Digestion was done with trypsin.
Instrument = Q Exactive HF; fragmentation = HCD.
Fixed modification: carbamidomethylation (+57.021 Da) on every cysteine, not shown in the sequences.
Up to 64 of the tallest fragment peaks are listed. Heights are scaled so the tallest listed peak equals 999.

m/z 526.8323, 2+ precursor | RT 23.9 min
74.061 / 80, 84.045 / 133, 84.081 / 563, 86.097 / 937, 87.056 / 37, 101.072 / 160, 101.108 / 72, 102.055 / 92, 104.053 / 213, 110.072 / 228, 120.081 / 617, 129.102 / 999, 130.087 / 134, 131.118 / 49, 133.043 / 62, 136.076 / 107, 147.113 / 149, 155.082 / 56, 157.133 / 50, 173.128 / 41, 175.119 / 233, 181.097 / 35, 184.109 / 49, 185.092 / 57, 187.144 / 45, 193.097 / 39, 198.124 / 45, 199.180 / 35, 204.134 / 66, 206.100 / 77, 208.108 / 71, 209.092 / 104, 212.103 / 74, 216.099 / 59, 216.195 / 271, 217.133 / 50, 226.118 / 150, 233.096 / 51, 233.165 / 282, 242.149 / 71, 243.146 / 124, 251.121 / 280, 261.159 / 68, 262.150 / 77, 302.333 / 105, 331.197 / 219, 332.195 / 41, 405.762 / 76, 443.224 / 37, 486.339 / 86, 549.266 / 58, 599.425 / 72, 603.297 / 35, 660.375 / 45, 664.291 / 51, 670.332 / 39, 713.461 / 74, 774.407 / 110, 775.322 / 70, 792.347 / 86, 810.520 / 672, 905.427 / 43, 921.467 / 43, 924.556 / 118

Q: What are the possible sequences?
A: KNPNIVVLR, probability 99%

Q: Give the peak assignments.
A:
84.081: K-NH3 immonium
86.097: L/I immonium
87.056: N immonium
101.108: a1
175.119: y1
226.118: b2-NH3
243.146: b2
405.762: y7++
486.339: y4
599.425: y5
713.461: y6
810.520: y7
924.556: y8